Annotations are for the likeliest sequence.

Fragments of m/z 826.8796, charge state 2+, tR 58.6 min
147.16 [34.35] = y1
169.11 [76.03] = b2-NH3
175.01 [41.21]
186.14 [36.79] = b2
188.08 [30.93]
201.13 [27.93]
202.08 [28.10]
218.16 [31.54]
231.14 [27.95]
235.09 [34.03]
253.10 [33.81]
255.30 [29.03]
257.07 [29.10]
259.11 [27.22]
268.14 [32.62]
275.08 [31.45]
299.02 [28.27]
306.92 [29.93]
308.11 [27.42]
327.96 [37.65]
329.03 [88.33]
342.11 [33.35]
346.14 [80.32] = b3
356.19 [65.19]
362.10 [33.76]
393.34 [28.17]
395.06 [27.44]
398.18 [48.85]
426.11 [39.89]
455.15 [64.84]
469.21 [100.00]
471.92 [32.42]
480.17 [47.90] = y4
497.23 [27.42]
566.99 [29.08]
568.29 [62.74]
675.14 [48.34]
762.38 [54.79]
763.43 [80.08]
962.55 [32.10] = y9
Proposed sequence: QGC[Carbamidomethyl]C[Carbamidomethyl]GQPAINSGYIK
Posterior probability: 99%
Alternatives: n/a
Explained intensity: 18%
Backbone bonds with an ion: 5 of 14
Protein match: Uncharacterized protein YkgE (ykgE, P77252)

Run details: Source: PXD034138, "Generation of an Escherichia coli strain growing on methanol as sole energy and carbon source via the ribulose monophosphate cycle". Origin (species): Escherichia coli. Sample conditions: material: cells. The sample was digested using trypsin. Data were collected on Orbitrap Fusion Lumos. Fragments were measured at unit resolution, so match them within 0.5 m/z.